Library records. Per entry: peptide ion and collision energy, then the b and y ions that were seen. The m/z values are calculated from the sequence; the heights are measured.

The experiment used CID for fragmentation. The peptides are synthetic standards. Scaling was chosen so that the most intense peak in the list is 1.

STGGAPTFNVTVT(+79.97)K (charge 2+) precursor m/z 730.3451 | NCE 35
303.130: 0.030 "b4"
328.127: 0.070 "y2"
374.167: 0.180 "b5"
427.195: 0.060 "y3"
444.715: 0.020 "y7++"
471.220: 0.030 "b6"
495.239: 0.060 "y8++"
528.243: 0.140 "y4"
543.765: 0.170 "y9++"
572.267: 0.030 "b7"
579.284: 0.060 "y10++"
627.311: 0.170 "y5"
636.305: 0.480 "y12++"
686.829: 0.070 "y13++"
719.336: 0.030 "b8"
741.354: 0.060 "y6"
833.379: 0.040 "b9"
888.423: 0.050 "y7"
932.447: 0.070 "b10"
989.470: 0.050 "y8"
1033.495: 0.010 "b11"
1086.523: 1.000 "y9"
1132.563: 0.030 "b12"
1157.560: 0.060 "y10"
1214.582: 0.040 "y11"
1271.603: 0.040 "y12"

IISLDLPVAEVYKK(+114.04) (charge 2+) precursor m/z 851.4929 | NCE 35
261.156: 0.040 "y1"
314.207: 0.020 "b3"
389.251: 0.110 "y2"
427.292: 0.010 "b4"
524.295: 0.210 "y8++"
542.318: 0.160 "b5"
552.314: 0.150 "y3"
580.837: 0.040 "y9++"
638.351: 0.030 "y10++"
651.382: 0.140 "y4"
655.403: 0.090 "b6"
694.893: 0.040 "y11++"
738.409: 0.280 "y12++"
752.455: 0.010 "b7"
780.425: 0.110 "y5"
794.951: 0.140 "y13++"
922.561: 0.020 "b9"
950.531: 0.040 "y7"
1047.583: 1.000 "y8"
1051.603: 0.030 "b10"
1150.672: 0.040 "b11"
1160.667: 0.160 "y9"
1275.694: 0.140 "y10"
1313.735: 0.030 "b12"
1388.778: 0.030 "y11"
1441.830: 0.030 "b13"
1475.810: 0.080 "y12"

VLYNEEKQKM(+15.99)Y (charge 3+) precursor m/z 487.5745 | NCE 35
213.160: 0.090 "b2"
329.117: 0.010 "y2"
421.707: 0.030 "y6++"
438.727: 0.020 "b7++"
457.212: 0.020 "y3"
543.250: 0.030 "y8++"
566.803: 0.010 "b9++"
624.782: 1.000 "y9++"
640.321: 0.020 "b10++"
681.324: 0.310 "y10++"

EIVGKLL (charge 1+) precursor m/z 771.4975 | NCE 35
243.134: 0.050 "b2"
342.202: 0.080 "b3"
373.281: 0.040 "y3"
399.224: 0.060 "b4"
430.302: 0.130 "y4"
527.319: 0.440 "b5"
529.371: 0.150 "y5"
640.403: 1.000 "b6"
642.455: 0.040 "y6"

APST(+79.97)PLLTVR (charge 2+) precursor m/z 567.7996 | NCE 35
169.097: 0.030 "b2"
175.119: 0.040 "y1"
256.129: 0.030 "b3"
274.187: 0.050 "y2"
349.732: 0.050 "y6++"
375.235: 0.190 "y3"
437.143: 0.170 "b4"
440.239: 0.030 "y7++"
483.755: 0.070 "y8++"
488.319: 0.160 "y4"
532.281: 0.620 "y9++"
601.403: 0.050 "y5"
647.280: 0.030 "b6"
698.456: 1.000 "y6"
760.364: 0.020 "b7"
861.412: 0.030 "b8"
879.470: 0.030 "y7"
960.480: 0.020 "b9"
966.502: 0.110 "y8"

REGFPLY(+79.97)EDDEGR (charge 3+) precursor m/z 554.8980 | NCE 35
175.119: 0.030 "y1"
232.140: 0.050 "y2"
245.624: 0.020 "b4++"
286.151: 0.030 "b2"
294.150: 0.240 "b5++"
296.122: 0.020 "y5++"
343.172: 0.060 "b3"
350.692: 0.120 "b6++"
361.183: 0.140 "y3"
472.207: 0.540 "b7++"
476.210: 0.160 "y4"
482.158: 0.270 "y7++"
490.241: 0.520 "b4"
536.729: 1.000 "b8++"
538.700: 0.180 "y8++"
587.294: 0.550 "b5"
591.237: 0.230 "y5"
594.242: 0.220 "b9++"
651.756: 0.100 "b10++"
660.761: 0.030 "y10++"
689.272: 0.030 "y11++"
700.378: 0.190 "b6"
716.277: 0.130 "b11++"
720.279: 0.280 "y6"
744.788: 0.040 "b12++"
753.793: 0.030 "y12++"
943.407: 0.100 "b7"
963.309: 0.200 "y7"

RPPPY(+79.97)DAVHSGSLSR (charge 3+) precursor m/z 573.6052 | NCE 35
254.161: 0.300 "b2"
372.193: 0.090 "y7++"
439.184: 0.020 "b7++"
448.267: 0.010 "b4"
457.246: 0.060 "y9++"
462.267: 0.020 "y4"
488.718: 0.250 "b8++"
514.760: 0.010 "y10++"
519.289: 0.070 "y5"
557.247: 0.070 "b9++"
600.763: 0.020 "b10++"
606.321: 0.120 "y6"
672.790: 0.010 "b12++"
684.801: 0.060 "y12++"
691.296: 0.020 "b5"
733.327: 1.000 "y13++"
743.379: 0.070 "y7"
772.848: 0.020 "b14++"
781.854: 0.060 "y14++"
806.323: 0.040 "b6"
877.360: 0.020 "b7"
913.485: 0.010 "y9"
976.429: 0.080 "b8"

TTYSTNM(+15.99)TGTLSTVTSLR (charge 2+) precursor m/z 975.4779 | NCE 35
288.203: 0.020 "y2"
375.235: 0.150 "y3"
453.198: 0.030 "b4"
476.283: 0.520 "y4"
554.246: 0.020 "b5"
575.351: 0.200 "y5"
668.289: 0.040 "b6"
676.399: 0.360 "y6"
698.859: 0.050 "y13++"
749.383: 0.060 "y14++"
763.431: 1.000 "y7"
792.898: 0.290 "y15++"
815.324: 0.070 "b7"
874.430: 0.740 "y16++"
876.515: 0.370 "y8"
916.372: 0.090 "b8"
924.954: 0.030 "y17++"
1034.584: 0.580 "y10"
1074.441: 0.050 "b10"
1135.632: 0.560 "y11"
1187.525: 0.140 "b11"
1274.557: 0.070 "b12"
1282.667: 0.250 "y12"
1375.605: 0.040 "b13"
1396.710: 0.340 "y13"
1474.673: 0.130 "b14"
1497.758: 0.190 "y14"
1575.721: 0.060 "b15"
1584.790: 0.160 "y15"
1662.753: 0.020 "b16"
1747.853: 0.020 "y16"
1775.837: 0.050 "b17"

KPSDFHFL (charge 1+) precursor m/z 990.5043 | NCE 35
416.229: 0.080 "y3"
428.214: 0.050 "b4"
563.298: 0.190 "y4"
575.282: 0.160 "b5"
678.325: 0.130 "y5"
712.341: 0.510 "b6"
765.357: 0.360 "y6"
859.410: 1.000 "b7"
862.409: 0.260 "y7"